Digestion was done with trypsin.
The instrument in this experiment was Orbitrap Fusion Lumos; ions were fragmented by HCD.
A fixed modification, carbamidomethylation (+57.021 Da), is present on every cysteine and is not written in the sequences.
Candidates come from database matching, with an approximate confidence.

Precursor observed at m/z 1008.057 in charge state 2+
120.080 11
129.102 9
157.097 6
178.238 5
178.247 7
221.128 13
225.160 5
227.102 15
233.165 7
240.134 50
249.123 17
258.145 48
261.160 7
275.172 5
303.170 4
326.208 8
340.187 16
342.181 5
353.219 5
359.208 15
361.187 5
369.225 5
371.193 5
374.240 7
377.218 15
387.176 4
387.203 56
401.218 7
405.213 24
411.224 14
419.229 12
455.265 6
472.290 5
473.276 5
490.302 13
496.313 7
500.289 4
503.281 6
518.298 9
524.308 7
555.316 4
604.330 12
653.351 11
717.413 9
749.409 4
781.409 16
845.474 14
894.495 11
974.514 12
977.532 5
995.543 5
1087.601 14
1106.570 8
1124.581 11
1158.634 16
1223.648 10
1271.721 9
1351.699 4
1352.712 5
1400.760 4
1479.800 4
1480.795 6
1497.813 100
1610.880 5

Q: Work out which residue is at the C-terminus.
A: Lysine (K)

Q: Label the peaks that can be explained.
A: y2+ +QK at 275.172 | y3+ +V at 374.240 | y4+ +E at 503.281 | y5+ +T at 604.330 | y6+ +L at 717.413 | y7+ +Q at 845.474 | y8+ +E at 974.514 | y9+ +L at 1087.601 | y10+ +A at 1158.634 | y11+ +L at 1271.721 | y12+ +E at 1400.760 | y13+ +P at 1497.813 | y13++ at 749.409 | b2+ +GV at 157.097 | b3+ +T at 258.145 | b4+ +F at 405.213 | b5+ +I at 518.298 | y13-H2O+ at 1479.800 | y13-NH3+ at 1480.795 | b3-H2O+ at 240.134 | b4-H2O+ at 387.203 | b5-H2O+ at 500.289 | a2+ at 129.102 | a4+ at 377.218 | a5+ at 490.302 | internal TF-CO at 221.128 | internal PE at 227.102 | internal FI-CO at 233.165 | internal TF at 249.123 | internal FI at 261.160 | internal IPE at 340.187 | internal LEQ at 371.193 | internal PELA at 411.224 | internal PELAL at 524.308 | internal PELALE at 653.351 | F immonium at 120.080

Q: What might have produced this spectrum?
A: GVTFIPELALEQLTEVQK (secure, 99%)

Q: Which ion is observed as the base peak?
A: It is y13+ at m/z 1497.813: the last 13 residues (PELALEQLTEVQK), charge 1+.